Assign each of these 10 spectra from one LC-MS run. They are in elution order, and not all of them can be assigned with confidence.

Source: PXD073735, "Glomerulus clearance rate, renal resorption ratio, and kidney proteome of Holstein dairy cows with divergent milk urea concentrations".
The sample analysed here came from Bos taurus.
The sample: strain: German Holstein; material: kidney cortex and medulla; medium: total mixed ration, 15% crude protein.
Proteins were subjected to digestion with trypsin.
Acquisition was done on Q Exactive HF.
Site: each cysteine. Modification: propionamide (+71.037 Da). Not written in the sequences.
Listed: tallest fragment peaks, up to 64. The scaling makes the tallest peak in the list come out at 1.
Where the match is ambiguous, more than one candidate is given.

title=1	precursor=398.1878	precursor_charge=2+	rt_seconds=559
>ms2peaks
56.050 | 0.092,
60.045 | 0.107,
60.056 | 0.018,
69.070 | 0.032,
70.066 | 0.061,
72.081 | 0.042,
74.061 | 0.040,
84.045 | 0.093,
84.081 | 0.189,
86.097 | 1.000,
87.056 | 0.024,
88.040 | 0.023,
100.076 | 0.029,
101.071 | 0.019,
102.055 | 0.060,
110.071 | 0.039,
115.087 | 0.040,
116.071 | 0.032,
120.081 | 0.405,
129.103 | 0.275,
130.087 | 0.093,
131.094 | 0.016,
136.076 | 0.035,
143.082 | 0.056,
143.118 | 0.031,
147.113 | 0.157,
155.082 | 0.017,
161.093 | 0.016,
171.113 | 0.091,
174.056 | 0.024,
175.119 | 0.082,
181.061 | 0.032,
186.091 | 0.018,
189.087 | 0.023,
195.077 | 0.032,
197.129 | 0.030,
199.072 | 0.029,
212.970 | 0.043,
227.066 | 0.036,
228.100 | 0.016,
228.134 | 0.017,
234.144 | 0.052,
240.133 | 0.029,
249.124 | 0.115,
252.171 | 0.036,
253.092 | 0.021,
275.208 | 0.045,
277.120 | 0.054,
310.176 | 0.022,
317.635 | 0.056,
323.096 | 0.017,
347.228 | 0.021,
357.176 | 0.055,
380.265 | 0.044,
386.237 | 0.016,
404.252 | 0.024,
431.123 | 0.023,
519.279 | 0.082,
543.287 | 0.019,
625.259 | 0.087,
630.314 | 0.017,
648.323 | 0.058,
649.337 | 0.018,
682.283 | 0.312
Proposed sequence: IGGM(+31.99)TER 0.90
PTMs: dioxidation on M4
Chemical formula: C30H54N10O13S
Order not fixed by the main ion series: M4-E6
Peaks accounted for:
mz,ion
74.06,immonium T
84.05,immonium E-H2O
86.10,immonium L/I
102.06,immonium E
143.12,a2
171.11,b2
175.12,y1
228.13,b3
625.26,y5
682.28,y6

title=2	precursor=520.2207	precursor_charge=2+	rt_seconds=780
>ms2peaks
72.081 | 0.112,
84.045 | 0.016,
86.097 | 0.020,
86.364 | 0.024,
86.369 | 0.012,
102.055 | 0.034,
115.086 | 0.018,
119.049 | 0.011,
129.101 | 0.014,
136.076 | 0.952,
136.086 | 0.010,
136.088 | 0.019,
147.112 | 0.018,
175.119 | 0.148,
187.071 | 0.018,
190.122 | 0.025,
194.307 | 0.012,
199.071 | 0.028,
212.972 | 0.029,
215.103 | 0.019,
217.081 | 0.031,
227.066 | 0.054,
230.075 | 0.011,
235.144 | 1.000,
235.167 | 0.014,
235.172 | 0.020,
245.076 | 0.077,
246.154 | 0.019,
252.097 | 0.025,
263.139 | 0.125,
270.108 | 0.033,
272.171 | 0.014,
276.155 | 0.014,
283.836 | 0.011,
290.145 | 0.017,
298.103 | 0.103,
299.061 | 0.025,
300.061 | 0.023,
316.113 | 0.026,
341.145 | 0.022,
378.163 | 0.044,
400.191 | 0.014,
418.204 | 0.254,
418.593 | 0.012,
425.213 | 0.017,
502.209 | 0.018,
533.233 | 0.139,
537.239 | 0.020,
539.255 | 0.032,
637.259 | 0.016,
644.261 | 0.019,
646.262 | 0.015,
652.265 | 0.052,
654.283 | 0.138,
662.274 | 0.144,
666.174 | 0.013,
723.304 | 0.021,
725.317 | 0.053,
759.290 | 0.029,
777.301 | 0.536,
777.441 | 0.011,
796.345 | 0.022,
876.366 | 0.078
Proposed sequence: YVDEN(+0.98)QDR 0.99
PTMs: deamidation on N5
Chemical formula: C42H62N12O19
Order not fixed by the main ion series: none
Peaks accounted for:
mz,ion
72.08,immonium V
84.05,immonium E-H2O
102.06,immonium E
136.08,immonium Y
175.12,y1
215.10,internal VD
217.08,internal DE-CO
227.07,internal DE-H2O
235.14,a2
245.08,internal DE
263.14,b2
290.15,y2
378.16,b3
400.19,y3-H2O
418.20,y3
533.23,y4
644.26,y5-H2O
662.27,y5
759.29,y6-H2O
777.30,y6
876.37,y7

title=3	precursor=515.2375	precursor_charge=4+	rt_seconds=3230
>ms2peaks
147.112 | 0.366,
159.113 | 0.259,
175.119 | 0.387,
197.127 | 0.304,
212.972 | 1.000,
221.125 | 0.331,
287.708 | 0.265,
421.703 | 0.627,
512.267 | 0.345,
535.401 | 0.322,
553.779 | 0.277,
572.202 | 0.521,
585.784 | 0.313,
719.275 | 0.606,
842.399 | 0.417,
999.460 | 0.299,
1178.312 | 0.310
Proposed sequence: DHFGDFPAM(+15.99)VQELHQGGR isolated at M+1 0.90
PTMs: oxidation on M9
Chemical formula: C89H129N27O28S
Order not fixed by the main ion series: D1-D5, P7-A8, V10-G17
Peaks accounted for:
mz,ion
175.12,y1
512.27,y9++
572.20,b5
585.78,y10++
719.28,b6

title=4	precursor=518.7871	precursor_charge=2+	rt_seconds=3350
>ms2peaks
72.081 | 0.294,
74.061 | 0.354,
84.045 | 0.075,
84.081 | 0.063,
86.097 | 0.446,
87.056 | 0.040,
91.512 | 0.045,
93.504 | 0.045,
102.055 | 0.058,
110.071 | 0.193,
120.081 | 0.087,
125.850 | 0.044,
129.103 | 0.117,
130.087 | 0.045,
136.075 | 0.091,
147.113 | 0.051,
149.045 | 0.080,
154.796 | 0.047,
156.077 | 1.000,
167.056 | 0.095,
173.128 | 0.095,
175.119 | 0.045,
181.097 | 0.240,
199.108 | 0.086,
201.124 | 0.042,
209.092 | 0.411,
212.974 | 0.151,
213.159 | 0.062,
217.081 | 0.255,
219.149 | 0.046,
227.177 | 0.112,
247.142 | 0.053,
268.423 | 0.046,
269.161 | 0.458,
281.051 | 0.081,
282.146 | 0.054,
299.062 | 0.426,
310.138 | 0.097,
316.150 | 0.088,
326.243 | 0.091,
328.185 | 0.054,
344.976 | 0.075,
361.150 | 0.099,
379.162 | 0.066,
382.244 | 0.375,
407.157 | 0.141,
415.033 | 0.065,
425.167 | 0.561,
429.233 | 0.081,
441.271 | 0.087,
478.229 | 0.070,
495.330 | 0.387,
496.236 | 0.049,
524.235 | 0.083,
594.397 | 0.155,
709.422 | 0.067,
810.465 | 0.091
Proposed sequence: EPTDVIIIH 0.99
PTMs: none
Chemical formula: C47H77N11O15
Order not fixed by the main ion series: E1-P2
Peaks accounted for:
mz,ion
72.08,immonium V
74.06,immonium T
84.05,immonium E-H2O
86.10,immonium L/I
102.06,a1
110.07,immonium H
156.08,y1
199.11,a2
209.09,b2-H2O
213.16,internal VI
217.08,internal TD
227.18,internal II
269.16,y2
310.14,b3-H2O
316.15,internal TDV
326.24,internal VII
328.19,internal DVI
382.24,y3
425.17,b4-H2O
429.23,internal TDVI
441.27,internal DVII
495.33,y4
524.24,b5-H2O
594.40,y5
709.42,y6
810.47,y7

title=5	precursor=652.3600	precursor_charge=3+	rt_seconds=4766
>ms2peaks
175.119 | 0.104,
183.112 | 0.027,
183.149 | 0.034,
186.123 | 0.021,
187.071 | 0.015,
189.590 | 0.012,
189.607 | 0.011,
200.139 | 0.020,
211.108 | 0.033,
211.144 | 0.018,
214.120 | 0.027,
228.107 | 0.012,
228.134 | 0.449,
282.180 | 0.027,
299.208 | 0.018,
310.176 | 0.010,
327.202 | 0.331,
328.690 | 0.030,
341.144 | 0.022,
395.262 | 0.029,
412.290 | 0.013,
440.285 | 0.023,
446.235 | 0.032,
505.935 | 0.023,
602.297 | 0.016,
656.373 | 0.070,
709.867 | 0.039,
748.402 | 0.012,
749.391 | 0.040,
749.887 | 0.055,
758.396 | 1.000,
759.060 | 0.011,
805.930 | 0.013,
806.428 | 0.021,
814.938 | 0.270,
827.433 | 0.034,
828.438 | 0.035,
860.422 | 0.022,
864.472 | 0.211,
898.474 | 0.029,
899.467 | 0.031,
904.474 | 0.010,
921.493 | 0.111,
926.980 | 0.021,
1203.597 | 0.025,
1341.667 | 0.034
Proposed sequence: no reliable match

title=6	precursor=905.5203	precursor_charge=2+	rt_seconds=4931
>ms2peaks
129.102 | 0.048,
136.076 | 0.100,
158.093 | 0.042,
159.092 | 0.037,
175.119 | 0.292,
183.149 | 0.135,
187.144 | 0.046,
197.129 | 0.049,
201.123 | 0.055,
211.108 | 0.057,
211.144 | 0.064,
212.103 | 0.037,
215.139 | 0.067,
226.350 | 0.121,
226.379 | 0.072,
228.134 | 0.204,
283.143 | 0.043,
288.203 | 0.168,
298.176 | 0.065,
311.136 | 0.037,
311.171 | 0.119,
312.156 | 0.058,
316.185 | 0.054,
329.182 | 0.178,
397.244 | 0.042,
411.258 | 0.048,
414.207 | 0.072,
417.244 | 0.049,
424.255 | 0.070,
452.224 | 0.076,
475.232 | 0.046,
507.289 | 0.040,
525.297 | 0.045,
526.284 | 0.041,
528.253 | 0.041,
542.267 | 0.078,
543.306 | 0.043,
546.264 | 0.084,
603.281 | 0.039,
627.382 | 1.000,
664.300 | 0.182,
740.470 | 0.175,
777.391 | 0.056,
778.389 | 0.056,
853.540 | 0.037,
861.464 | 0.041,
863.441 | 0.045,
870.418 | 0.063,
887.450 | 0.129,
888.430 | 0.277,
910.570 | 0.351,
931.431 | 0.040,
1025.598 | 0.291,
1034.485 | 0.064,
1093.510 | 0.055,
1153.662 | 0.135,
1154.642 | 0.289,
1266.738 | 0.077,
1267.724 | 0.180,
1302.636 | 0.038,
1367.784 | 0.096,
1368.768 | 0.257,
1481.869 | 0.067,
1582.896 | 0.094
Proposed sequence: VQTLTLQ(+0.98)DGLIPLEIR 0.98
PTMs: deamidation on Q7
Chemical formula: C81H140N20O26
Order not fixed by the main ion series: V1-Q2, P12-L13
Peaks accounted for:
mz,ion
158.09,y1-NH3
175.12,y1
183.15,internal IP-CO
187.14,internal TL-CO
197.13,internal TL-H2O
211.11,b2-NH3
211.14,internal IP
215.14,internal TL
228.13,b2
288.20,y2
298.18,internal TLT-H2O
311.17,b3-H2O
312.16,b3-NH3
316.19,internal TLT
329.18,b3
417.24,y3
424.26,b4-H2O
525.30,b5-H2O
526.28,b5-NH3
543.31,b5
627.38,y5
740.47,y6
853.54,y7
910.57,y8
1025.60,y9
1154.64,y10
1267.72,y11
1368.77,y12
1481.87,y13
1582.90,y14

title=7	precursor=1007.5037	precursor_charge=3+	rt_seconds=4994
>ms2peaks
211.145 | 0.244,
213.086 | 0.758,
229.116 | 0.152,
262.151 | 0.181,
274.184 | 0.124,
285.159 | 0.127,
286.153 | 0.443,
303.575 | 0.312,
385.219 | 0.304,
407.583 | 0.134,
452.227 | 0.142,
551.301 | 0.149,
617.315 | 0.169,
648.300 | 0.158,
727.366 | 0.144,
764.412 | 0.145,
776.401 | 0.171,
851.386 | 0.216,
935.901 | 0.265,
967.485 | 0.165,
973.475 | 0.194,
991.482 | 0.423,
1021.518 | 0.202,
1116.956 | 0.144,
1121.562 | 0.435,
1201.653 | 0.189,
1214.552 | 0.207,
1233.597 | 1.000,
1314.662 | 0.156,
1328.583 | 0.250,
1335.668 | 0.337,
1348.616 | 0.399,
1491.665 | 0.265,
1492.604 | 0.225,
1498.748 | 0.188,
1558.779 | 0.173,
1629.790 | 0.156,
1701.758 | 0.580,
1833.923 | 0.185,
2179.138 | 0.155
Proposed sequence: RLDDYLNTPLLDEIDPDSTEELTVSR isolated at M+1 0.90
PTMs: none
Chemical formula: C129H207N33O50
Order not fixed by the main ion series: R1-D3, D4-L6, N7-T8, P9-E13, P16-D17, S18-V24, S25-R26
Peaks accounted for:
mz,ion
262.15,y2
385.22,b3
776.40,b6
973.48,b8-H2O
991.48,b8
1021.52,y9
1214.55,b21-NH3++
1233.60,y11
1348.62,y12
1558.78,b13

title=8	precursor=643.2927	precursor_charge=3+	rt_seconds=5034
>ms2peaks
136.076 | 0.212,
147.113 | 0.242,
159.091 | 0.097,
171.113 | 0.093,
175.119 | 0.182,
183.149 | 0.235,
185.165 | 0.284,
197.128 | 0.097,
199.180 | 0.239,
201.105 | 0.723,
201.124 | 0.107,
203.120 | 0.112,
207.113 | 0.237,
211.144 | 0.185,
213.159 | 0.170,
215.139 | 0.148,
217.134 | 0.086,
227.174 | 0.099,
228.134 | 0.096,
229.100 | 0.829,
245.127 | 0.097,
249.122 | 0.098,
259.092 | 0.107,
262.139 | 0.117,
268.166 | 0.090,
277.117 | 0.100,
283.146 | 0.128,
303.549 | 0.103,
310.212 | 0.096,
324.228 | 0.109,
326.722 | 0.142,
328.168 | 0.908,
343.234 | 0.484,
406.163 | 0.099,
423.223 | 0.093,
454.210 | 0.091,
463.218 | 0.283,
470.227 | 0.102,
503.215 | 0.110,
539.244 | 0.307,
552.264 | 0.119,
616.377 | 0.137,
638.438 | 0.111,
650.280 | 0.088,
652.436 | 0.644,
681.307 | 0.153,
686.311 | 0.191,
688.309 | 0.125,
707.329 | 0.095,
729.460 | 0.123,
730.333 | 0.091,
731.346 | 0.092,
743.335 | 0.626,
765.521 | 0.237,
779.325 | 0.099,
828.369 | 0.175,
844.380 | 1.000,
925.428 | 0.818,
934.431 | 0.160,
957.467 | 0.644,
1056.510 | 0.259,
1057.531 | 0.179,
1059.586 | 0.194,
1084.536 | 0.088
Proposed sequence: SFTCTLFMPFEEFEK isolated at M+1 0.90
PTMs: only the fixed ones
Chemical formula: C90H127N17O26S2
Order not fixed by the main ion series: S1-M8, F13-E14
Peaks accounted for:
mz,ion
147.11,y1
207.11,a2
423.22,y3
454.21,y7-H2O++
463.22,y7++
552.26,y4
681.31,y5
828.37,y6
925.43,y7

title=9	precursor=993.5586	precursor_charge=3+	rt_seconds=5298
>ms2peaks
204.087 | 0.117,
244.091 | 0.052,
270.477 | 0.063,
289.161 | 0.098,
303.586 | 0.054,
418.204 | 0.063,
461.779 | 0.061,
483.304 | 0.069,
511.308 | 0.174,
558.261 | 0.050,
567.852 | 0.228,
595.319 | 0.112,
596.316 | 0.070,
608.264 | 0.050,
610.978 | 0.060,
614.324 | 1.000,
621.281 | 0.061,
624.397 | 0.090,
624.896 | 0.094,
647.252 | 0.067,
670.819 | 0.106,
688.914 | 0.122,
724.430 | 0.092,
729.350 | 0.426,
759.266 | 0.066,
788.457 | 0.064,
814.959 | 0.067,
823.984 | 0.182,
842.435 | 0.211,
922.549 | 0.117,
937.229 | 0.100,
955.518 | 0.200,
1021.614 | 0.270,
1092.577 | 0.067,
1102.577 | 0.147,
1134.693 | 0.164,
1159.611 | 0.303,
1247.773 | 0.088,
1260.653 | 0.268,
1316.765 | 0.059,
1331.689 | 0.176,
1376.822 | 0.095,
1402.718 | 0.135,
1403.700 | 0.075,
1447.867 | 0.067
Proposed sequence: NVLRPGTALVLLEAQAATGFLIDPVENR isolated at M+1 0.99
PTMs: none
Chemical formula: C133H221N37O40
Order not fixed by the main ion series: N1-R4, P5-L9, P24-V25, N27-R28
Peaks accounted for:
mz,ion
244.09,internal EN
289.16,y2
418.20,y3
461.78,b9++
483.30,b4
511.31,b10++
567.85,b11++
596.32,y5-H2O
614.32,y5
624.40,b12++
624.90,b12++ iso1
688.91,b13++
724.43,b14++
729.35,y6
788.46,b15++
823.98,b16++
842.44,y7
922.55,b9
955.52,y8
1021.61,b10
1102.58,y9
1134.69,b11
1159.61,y10
1247.77,b12
1260.65,y11
1331.69,y12
1376.82,b13
1402.72,y13
1447.87,b14

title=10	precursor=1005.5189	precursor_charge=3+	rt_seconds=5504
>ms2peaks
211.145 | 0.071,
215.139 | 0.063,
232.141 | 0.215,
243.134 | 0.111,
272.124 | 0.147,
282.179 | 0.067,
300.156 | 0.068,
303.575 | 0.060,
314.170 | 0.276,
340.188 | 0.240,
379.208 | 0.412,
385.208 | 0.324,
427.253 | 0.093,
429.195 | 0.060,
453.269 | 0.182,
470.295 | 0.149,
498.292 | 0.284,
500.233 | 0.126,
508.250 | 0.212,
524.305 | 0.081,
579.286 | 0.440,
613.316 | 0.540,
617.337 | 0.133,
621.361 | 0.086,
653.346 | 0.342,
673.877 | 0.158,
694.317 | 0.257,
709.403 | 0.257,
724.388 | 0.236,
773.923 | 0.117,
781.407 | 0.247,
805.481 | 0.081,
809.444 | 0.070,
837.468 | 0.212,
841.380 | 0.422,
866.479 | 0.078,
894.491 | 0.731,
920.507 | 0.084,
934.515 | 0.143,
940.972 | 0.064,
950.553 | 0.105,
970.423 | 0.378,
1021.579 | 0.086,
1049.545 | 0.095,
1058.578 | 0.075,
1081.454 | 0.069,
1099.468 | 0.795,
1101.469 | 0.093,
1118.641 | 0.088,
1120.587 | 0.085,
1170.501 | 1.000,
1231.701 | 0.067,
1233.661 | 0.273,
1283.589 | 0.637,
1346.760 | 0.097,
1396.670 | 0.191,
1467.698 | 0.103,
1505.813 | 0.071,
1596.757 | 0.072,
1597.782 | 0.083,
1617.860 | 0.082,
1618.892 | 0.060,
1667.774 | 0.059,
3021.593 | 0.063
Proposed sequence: LAEALDPALPLELAEAILAEEFDAEFGR isolated at M+1 0.99
PTMs: none
Chemical formula: C137H213N31O45
Order not fixed by the main ion series: L1-E3, P7-A8, P10-E12, G27-R28
Peaks accounted for:
mz,ion
211.15,internal LP
215.14,internal LE-CO
232.14,y2
243.13,internal LE
272.12,internal AEA
282.18,internal PAL
300.16,internal ALD
314.17,b3
340.19,internal PLE
379.21,y3
385.21,b4
427.25,internal LELA
429.20,internal EALD
453.27,internal LPLE
470.30,a5
498.29,b5
508.25,y4
524.31,internal PLELA
579.29,y5
613.32,b6
621.36,internal PALPLE
653.35,internal PLELAE
694.32,y6
781.41,b8
841.38,y7
894.49,b9
970.42,y8
1081.45,y9-H2O
1099.47,y9
1170.50,y10
1233.66,b12
1283.59,y11
1346.76,b13
1396.67,y12
1467.70,y13
1596.76,y14
1617.86,b16
1667.77,y15